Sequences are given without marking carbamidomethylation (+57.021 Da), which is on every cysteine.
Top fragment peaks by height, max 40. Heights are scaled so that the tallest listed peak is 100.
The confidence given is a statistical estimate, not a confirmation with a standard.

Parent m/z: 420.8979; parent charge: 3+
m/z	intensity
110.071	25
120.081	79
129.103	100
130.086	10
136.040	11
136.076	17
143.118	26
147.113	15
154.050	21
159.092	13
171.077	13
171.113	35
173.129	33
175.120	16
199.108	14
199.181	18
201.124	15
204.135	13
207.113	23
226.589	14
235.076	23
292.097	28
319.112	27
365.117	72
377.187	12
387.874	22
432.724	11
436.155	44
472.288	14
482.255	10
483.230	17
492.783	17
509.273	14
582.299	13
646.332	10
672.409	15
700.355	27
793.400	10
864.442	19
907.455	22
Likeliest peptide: VPTVAFHFTGGK
ID confidence: firm
Mods: none
Calculated monoisotopic mass: 1259.6663 Da
Mass error: +4.4 ppm
Neutral mass: 1259.672 Da
Residues whose order the peaks leave open: P2-T3, F8-G10
Peak identities: 129.103 [y1-H2O], 120.081 [immonium F], 110.071 [immonium H], 387.874 [y11^3], 864.442 [y8], 147.113 [y1], 509.273 [y5], 204.135 [y2], 432.724 [y8^2], 793.400 [y7], 130.086 [y1-NH3], 482.255 [y9^2], 646.332 [y6]

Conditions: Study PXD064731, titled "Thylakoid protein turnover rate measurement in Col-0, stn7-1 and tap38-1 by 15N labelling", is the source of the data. Species of origin: Arabidopsis thaliana. Recorded for this sample: strain: Col-0; genotype: wild type; treatment: 15N metabolic labelling. Proteolytic enzyme: trypsin. Fragmentation: HCD; instrument: Orbitrap Exploris 240.